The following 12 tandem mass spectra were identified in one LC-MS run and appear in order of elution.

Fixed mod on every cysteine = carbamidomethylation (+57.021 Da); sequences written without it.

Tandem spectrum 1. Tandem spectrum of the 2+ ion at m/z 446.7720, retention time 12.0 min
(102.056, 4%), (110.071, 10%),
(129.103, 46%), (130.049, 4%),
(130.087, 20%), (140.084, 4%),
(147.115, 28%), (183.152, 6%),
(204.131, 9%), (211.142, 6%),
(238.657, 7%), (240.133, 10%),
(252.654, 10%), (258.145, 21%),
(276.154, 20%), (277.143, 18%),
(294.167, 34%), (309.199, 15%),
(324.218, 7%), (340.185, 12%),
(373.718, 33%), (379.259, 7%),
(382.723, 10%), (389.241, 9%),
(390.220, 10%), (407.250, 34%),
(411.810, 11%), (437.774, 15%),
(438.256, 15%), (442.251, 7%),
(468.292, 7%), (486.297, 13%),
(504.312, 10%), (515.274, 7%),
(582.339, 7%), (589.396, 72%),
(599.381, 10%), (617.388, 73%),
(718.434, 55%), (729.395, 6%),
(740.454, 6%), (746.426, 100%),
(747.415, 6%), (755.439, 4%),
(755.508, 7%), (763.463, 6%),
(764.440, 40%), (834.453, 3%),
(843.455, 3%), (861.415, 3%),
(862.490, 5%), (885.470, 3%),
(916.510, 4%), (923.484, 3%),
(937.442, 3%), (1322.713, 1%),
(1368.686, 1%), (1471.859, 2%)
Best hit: HRIPLEK (high)
Theoretical neutral mass: 891.5290 Da
Intensity explained: 79%
Order not shown by the fragments: H1-R2
Peak annotations: 102.06 (immonium E), 110.07 (immonium H), 129.10 (y1-H2O), 130.09 (y1-NH3), 147.12 (y1), 211.14 (int. IP), 252.65 (b4^2), 258.15 (y2-H2O), 276.15 (y2), 277.14 (b2-NH3), 294.17 (b2), 309.20 (b5^2), 340.19 (int. PLE), 373.72 (b6^2), 379.26 (a3), 389.24 (y3), 390.22 (b3-NH3), 407.25 (b3), 437.77 (prec-H2O^2), 438.26 (prec-NH3^2), 486.30 (y4), 504.31 (b4), 582.34 (y5-NH3), 589.40 (a5), 599.38 (y5), 617.39 (b5), 718.43 (a6), 729.40 (b6-NH3), 746.43 (b6)

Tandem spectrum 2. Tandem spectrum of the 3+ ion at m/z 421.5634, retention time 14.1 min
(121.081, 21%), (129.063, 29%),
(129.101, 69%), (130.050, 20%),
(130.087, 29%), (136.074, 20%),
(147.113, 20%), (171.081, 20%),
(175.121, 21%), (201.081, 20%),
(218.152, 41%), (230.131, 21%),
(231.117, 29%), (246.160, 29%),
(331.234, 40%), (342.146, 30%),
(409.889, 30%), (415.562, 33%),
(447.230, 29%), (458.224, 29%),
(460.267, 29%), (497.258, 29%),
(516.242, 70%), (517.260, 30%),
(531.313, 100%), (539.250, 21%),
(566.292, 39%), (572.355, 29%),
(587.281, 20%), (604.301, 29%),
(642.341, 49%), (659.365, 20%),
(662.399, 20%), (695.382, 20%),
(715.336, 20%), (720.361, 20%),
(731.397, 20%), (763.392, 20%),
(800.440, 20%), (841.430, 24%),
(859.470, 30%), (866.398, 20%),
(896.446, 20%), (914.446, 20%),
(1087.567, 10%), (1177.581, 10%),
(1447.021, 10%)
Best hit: QFKEAQAELAK (high)
Theoretical neutral mass: 1261.6667 Da
Intensity explained: 44%
Order not shown by the fragments: Q1-A5, A7-E8
Peak annotations: 129.10 (y1-H2O), 130.09 (y1-NH3), 147.11 (y1), 218.15 (y2), 331.23 (y3), 415.56 (prec-H2O^3), 516.24 (b4-NH3), 531.31 (y5), 587.28 (b5-NH3), 604.30 (b5), 642.34 (y6-NH3), 659.37 (y6), 715.34 (b6-NH3), 841.43 (y8-H2O), 914.45 (b8-H2O)

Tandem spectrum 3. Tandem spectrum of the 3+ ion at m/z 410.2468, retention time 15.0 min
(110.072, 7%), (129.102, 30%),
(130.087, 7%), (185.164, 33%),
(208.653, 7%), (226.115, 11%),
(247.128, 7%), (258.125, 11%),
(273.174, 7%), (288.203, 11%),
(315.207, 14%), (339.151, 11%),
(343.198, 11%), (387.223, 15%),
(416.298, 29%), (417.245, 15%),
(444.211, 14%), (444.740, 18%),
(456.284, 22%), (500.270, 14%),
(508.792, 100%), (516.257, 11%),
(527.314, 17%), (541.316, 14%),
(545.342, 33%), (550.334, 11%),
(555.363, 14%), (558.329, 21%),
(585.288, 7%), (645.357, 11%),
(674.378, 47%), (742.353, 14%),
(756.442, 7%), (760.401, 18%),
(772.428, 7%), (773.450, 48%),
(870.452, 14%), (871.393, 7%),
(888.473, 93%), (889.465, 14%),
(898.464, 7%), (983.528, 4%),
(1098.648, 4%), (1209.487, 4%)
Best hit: LVKDVEELRK (high)
Theoretical neutral mass: 1227.7187 Da
Intensity explained: 67%
Order not shown by the fragments: L8-K10
Peak annotations: 129.10 (y1-H2O), 130.09 (y1-NH3), 185.16 (a2), 208.65 (y3^2), 273.17 (y4^2), 343.20 (int. VKD), 387.22 (y6^2), 416.30 (y3), 444.74 (y7^2), 456.28 (b4), 500.27 (y8-NH3^2), 508.79 (y8^2), 545.34 (y4), 558.33 (y9^2), 674.38 (y5), 773.45 (y6), 870.45 (y7-H2O), 888.47 (y7)

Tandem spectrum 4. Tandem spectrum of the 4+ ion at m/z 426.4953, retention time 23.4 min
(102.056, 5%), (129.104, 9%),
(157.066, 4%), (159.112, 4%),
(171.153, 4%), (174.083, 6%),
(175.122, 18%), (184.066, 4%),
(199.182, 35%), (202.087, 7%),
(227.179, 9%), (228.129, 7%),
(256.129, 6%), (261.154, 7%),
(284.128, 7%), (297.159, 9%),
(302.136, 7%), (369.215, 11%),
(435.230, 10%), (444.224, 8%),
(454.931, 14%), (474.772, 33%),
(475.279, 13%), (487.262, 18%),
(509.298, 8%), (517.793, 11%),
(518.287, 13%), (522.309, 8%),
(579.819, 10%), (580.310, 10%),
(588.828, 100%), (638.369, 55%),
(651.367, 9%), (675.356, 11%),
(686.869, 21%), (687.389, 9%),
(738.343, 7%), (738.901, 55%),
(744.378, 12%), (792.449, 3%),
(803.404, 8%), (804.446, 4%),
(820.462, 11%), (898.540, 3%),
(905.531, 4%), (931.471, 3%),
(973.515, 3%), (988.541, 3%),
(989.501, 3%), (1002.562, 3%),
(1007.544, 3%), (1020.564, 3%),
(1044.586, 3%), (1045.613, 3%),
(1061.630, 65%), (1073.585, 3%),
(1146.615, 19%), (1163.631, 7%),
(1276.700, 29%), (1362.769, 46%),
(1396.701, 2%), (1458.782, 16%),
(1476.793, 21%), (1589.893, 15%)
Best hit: IINSVDIKQTRPYR (high)
Theoretical neutral mass: 1701.9526 Da
Intensity explained: 64%
Order not shown by the fragments: Q9-R11, P12-Y13
Peak annotations: 175.12 (y1), 199.18 (a2), 227.18 (b2), 284.13 (int. SVD-H2O), 302.14 (int. SVD), 435.23 (y3), 454.93 (y11^3), 474.77 (y7^2), 522.31 (y8-H2O^2), 579.82 (y9-H2O^2), 580.31 (y9-NH3^2), 588.83 (y9^2), 638.37 (y10^2), 675.36 (y5-NH3), 738.90 (y12^2), 803.40 (y6-NH3), 820.46 (y6), 1044.59 (y8-NH3), 1061.63 (y8), 1362.77 (y11), 1458.78 (y12-H2O), 1476.79 (y12), 1589.89 (y13)

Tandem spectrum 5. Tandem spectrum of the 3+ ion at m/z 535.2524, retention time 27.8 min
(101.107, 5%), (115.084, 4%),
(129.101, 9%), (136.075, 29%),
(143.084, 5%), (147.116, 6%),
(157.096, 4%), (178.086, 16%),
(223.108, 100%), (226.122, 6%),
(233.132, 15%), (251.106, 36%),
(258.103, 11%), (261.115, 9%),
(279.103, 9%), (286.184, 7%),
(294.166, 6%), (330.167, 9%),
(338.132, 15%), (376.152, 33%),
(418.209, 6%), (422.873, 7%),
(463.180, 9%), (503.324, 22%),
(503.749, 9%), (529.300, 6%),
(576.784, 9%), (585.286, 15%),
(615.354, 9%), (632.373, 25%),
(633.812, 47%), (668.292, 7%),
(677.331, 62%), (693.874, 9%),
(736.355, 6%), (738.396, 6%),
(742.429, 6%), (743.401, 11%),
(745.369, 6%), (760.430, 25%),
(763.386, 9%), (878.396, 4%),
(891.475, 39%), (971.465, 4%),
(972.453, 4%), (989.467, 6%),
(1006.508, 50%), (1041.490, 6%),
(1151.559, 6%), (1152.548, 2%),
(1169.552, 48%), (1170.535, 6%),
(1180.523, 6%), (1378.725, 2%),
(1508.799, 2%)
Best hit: SYSPYDMQESIRK (high)
Theoretical neutral mass: 1602.7348 Da
Intensity explained: 77%
Order not shown by the fragments: S1-Y2, S10-R12
Peak annotations: 101.11 (immonium K), 129.10 (y1-H2O), 136.08 (immonium Y), 147.12 (y1), 223.11 (a2), 251.11 (b2), 286.18 (y2-NH3), 330.17 (int. ESI), 338.13 (b3), 376.15 (int. PYD), 463.18 (int. SPYD), 503.32 (y4), 503.75 (y8^2), 585.29 (y9^2), 615.35 (y5-NH3), 632.37 (y5), 633.81 (y10^2), 677.33 (y11^2), 742.43 (y6-H2O), 743.40 (y6-NH3), 760.43 (y6), 891.48 (y7), 989.47 (y8-NH3), 1006.51 (y8), 1151.56 (y9-H2O), 1152.55 (y9-NH3), 1169.55 (y9)

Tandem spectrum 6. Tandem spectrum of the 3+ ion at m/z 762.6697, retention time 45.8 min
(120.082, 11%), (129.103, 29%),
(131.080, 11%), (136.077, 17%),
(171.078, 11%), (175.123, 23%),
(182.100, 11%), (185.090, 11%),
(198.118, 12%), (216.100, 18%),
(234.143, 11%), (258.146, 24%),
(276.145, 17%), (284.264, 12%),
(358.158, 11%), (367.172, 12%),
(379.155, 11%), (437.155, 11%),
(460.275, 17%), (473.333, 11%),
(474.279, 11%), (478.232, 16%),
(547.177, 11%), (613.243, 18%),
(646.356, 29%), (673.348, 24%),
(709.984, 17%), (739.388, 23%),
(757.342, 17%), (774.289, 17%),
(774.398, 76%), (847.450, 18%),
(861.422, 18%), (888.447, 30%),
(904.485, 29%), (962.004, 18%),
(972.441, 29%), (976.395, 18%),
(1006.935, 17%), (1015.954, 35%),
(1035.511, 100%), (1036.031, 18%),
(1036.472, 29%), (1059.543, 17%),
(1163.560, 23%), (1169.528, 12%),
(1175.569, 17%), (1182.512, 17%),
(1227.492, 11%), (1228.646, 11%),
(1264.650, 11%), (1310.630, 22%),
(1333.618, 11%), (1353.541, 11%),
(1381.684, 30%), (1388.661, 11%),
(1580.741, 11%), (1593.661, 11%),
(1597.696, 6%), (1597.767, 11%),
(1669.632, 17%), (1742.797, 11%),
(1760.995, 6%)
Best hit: TGPSSNDDMAFQFNPRMDQK (high)
Theoretical neutral mass: 2284.9841 Da
Intensity explained: 42%
Order not shown by the fragments: T1-G2, S5-N6, P15-K20
Peak annotations: 120.08 (immonium F), 129.10 (y1-H2O), 131.08 (a2), 258.15 (y2-NH3), 709.98 (y18^3), 774.29 (b8), 774.40 (y6), 888.45 (y7), 972.44 (y16^2), 976.40 (b10), 1006.94 (y17-H2O^2), 1015.95 (y17^2), 1035.51 (y8), 1163.56 (y9), 1310.63 (y10), 1381.68 (y11), 1742.80 (y14)

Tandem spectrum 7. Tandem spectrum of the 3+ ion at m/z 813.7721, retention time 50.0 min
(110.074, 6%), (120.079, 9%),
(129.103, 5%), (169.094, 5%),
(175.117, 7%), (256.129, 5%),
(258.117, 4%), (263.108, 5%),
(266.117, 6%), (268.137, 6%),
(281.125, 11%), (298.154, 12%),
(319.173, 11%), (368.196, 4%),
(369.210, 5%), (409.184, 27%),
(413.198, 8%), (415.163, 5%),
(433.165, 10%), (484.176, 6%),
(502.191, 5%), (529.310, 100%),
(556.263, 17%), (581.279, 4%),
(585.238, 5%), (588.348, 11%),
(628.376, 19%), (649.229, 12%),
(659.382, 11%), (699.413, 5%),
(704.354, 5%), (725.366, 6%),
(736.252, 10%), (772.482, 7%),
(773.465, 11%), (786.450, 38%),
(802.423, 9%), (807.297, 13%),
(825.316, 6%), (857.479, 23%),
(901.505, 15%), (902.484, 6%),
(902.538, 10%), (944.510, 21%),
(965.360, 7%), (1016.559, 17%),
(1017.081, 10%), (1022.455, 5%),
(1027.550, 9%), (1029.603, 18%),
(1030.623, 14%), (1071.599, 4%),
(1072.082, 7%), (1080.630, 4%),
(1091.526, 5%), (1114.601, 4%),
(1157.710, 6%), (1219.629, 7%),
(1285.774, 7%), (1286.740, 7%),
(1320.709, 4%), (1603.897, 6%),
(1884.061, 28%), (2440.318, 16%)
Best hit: (+42.01)-THQFPALSTEQKKELATIAQR (high)
Theoretical neutral mass: 2438.2918 Da
Intensity explained: 22%
Order not shown by the fragments: T1-H2, P5-E10, T17-Q20
Peak annotations: 120.08 (immonium F), 175.12 (y1), 281.13 (b2), 409.18 (b3), 588.35 (y5), 659.38 (y6), 772.48 (y7), 901.51 (y8), 1029.60 (y9), 1071.60 (y19-NH3^2), 1157.71 (y10), 1285.77 (y11), 1884.06 (y17)

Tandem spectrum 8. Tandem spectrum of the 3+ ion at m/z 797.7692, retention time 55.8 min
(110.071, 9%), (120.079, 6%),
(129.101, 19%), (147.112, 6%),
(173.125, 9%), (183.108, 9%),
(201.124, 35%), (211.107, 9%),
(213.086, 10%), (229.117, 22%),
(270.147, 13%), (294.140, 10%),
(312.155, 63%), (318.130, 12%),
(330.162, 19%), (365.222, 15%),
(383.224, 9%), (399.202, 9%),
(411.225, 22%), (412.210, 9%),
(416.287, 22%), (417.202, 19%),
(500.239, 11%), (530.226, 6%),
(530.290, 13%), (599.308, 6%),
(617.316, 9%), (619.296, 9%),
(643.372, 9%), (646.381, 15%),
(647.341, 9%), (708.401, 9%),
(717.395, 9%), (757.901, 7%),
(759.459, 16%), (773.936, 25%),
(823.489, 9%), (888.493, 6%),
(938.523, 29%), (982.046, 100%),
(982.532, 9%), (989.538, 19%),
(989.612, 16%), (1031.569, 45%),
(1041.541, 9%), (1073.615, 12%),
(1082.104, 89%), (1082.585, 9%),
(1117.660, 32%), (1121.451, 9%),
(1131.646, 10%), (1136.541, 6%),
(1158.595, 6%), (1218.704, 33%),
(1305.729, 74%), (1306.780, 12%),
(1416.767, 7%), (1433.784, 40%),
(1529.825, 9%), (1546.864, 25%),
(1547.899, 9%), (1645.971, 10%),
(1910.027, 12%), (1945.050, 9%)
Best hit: EVTVSTEVLQSTKTEITELKR (high)
Theoretical neutral mass: 2390.2904 Da
Intensity explained: 68%
Order not shown by the fragments: K13-E15, T17-R21
Peak annotations: 201.12 (a2), 211.11 (b2-H2O), 229.12 (b2), 312.16 (b3-H2O), 318.13 (int. STE), 330.16 (b3), 411.23 (b4-H2O), 599.31 (b6-H2O), 617.32 (b6), 646.38 (y5), 708.40 (y12-H2O^2), 717.40 (y12^2), 759.46 (y6), 773.94 (y13^2), 823.49 (y14^2), 938.52 (y16^2), 982.05 (y17^2), 1031.57 (y18^2), 1082.10 (y19^2), 1117.66 (y9), 1131.65 (y20^2), 1218.70 (y10), 1305.73 (y11), 1416.77 (y12-NH3), 1433.78 (y12), 1529.83 (y13-NH3), 1546.86 (y13), 1645.97 (y14), 1945.05 (y17-H2O)

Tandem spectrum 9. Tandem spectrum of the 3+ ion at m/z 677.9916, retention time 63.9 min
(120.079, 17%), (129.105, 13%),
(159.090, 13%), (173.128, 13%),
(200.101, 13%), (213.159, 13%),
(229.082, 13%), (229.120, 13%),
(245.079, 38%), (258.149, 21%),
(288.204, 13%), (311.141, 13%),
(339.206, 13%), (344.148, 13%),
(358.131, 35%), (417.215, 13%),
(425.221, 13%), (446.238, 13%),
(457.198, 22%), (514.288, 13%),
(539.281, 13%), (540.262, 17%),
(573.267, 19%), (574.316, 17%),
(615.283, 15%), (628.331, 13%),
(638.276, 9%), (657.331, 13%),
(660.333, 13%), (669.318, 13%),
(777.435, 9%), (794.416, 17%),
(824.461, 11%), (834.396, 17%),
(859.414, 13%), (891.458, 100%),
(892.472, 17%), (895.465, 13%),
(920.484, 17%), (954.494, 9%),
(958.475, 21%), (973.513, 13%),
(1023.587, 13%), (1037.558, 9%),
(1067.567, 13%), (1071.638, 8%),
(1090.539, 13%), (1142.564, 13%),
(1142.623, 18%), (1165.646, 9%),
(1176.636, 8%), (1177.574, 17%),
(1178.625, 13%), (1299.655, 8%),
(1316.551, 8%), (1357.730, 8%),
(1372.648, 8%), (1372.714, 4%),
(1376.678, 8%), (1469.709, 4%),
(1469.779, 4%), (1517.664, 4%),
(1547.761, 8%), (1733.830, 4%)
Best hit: (+42.01)-ADEVAQAQSAQPGGDTIFGK (fairly high)
Theoretical neutral mass: 2030.9545 Da
Intensity explained: 30%
Order not shown by the fragments: A1-D2, A5-Q6, A7-Q8, A10-Q11, G13-K20
Peak annotations: 120.08 (immonium F), 229.08 (b2), 344.15 (int. DEV), 358.13 (b3), 446.24 (y9^2), 457.20 (b4), 638.28 (b6-H2O), 794.42 (y8), 891.46 (y9), 1090.54 (y11), 1177.57 (y12), 1376.68 (y14)

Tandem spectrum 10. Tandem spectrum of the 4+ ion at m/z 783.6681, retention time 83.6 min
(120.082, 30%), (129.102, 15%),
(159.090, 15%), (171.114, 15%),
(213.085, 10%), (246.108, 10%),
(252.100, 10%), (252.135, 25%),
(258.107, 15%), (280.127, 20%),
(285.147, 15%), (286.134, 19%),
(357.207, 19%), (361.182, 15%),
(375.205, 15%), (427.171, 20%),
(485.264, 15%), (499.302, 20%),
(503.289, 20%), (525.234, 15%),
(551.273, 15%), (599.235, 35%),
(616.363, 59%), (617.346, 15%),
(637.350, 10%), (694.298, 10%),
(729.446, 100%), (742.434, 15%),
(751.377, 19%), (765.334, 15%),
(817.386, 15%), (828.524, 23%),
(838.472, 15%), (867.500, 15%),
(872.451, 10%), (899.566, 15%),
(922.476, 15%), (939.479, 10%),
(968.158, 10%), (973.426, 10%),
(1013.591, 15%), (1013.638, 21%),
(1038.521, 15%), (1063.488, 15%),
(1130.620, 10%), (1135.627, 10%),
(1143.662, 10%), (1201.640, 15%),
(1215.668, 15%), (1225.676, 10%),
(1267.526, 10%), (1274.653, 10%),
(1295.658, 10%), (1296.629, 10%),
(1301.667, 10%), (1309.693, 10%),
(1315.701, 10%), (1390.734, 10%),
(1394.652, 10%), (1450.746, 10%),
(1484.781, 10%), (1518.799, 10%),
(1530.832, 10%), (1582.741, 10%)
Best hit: (-17.03)-QSVEGDIAGLKTLKTEYNSTNAVLLQEVK (fairly high)
Theoretical neutral mass: 3130.6398 Da
Intensity explained: 37%
Order not shown by the fragments: Q1-D6, I7-Y17, N18-T20, Q26-K29
Peak annotations: 129.10 (y1-H2O), 280.13 (b3-H2O), 357.21 (y3-H2O), 485.26 (y4-H2O), 503.29 (y4), 599.24 (b6), 616.36 (y5), 694.30 (b7-H2O), 729.45 (y6), 765.33 (b8-H2O), 828.52 (y7), 899.57 (y8), 1013.59 (y9), 1315.70 (y12), 1484.78 (b28-NH3^2)

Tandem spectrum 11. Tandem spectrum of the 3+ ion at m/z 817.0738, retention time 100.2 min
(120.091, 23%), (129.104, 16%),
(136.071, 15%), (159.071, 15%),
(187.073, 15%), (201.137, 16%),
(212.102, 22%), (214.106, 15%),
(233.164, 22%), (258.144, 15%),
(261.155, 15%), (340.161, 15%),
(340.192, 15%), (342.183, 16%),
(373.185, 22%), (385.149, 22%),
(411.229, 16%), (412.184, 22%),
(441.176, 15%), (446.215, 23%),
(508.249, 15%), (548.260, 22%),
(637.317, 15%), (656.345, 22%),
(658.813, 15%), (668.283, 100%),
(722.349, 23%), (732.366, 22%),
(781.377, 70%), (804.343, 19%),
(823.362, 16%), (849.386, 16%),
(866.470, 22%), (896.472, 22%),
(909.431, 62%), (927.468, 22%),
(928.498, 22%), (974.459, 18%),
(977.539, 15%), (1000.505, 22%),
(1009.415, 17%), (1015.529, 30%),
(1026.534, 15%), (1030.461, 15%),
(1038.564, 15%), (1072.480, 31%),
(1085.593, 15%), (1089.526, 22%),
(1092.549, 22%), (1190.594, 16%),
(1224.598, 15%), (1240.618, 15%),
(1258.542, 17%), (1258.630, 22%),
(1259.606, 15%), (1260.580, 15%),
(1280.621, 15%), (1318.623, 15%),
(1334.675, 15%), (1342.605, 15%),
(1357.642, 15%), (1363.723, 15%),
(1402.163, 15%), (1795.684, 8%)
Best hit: NMVDKFPLFVSVYQICFEGR (fairly high)
Theoretical neutral mass: 2448.1970 Da
Intensity explained: 27%
Order not shown by the fragments: N1-F9, V10-V12, F17-R20
Peak annotations: 446.22 (y7-H2O^2), 508.25 (y4), 668.28 (y5), 781.38 (y6), 909.43 (y7), 927.47 (b8-H2O), 1072.48 (y8), 1092.55 (b9), 1357.64 (y11)

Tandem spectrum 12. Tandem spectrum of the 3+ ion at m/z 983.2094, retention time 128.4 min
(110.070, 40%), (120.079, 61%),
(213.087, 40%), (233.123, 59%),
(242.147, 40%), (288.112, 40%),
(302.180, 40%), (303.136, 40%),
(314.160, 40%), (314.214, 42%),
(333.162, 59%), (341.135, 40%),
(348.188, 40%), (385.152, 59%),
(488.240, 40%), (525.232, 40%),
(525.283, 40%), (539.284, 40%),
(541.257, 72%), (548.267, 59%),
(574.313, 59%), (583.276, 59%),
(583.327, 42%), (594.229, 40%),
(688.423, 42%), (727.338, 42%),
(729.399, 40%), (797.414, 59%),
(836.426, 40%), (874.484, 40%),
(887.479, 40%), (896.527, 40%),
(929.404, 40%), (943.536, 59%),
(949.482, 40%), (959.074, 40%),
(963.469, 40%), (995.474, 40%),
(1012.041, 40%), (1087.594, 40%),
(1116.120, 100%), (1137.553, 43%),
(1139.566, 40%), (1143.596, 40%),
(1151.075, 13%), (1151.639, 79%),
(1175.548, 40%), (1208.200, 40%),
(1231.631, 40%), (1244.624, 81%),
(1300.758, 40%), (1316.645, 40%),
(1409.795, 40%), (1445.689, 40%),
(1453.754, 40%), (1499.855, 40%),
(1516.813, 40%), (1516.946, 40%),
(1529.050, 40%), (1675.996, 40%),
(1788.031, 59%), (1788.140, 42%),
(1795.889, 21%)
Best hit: SLFGQLAGADAEISAFELLNVLNKVVTK (fairly high)
Theoretical neutral mass: 2946.6066 Da
Intensity explained: 19%
Order not shown by the fragments: S1-F3, G4-Q5, A9-A11, I13-L22, N23-K28
Peak annotations: 120.08 (immonium F), 348.19 (b3), 688.42 (y6), 959.07 (y17^2), 1087.59 (y20^2), 1116.12 (y21^2), 1151.64 (y22^2), 1208.20 (y23^2), 1499.86 (y13-NH3), 1788.03 (y16)

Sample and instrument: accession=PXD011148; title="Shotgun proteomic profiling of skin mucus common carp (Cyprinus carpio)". Sample: Cyprinus carpio. Conditions of this sample: material: skin mucus; treatment: non-exposed control; group: non-exposed control. The enzyme used for digestion was trypsin. The data come from TripleTOF 5600.